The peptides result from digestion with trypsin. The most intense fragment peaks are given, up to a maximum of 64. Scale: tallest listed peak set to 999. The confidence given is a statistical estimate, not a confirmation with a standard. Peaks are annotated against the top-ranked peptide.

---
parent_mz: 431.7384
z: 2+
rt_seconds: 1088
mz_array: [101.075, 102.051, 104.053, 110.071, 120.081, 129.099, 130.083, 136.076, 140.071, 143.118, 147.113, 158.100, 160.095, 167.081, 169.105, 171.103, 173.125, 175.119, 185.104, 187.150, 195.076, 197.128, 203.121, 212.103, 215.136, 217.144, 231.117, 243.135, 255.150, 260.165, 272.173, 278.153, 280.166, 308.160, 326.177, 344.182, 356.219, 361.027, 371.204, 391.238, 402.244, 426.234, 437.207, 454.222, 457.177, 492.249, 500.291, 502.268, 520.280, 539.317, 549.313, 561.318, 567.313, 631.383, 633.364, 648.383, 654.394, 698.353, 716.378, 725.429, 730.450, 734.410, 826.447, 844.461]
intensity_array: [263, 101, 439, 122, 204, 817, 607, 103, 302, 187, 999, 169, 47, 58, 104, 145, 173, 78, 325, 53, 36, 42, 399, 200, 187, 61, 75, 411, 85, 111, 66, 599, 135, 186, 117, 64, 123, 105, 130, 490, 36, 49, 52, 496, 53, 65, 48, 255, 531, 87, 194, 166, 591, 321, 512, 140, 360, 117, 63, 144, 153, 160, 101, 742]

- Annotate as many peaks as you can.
  147.113 [y1], 278.153 [y2], 567.313 [b5-H2O], 520.280 [y4], 633.364 [y5], 391.238 [y3], 104.053 [M immonium], 502.268 [y4-H2O], 212.103 [b2-H2O], 734.410 [y6], 356.219 [int. LEL], 698.353 [b6-H2O], 344.182 [int. TLE]

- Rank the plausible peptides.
  QTLELMK [99%]

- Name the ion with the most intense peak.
  The peak at m/z 147.113 belongs to y1, i.e. the last residue (K), charge 1+.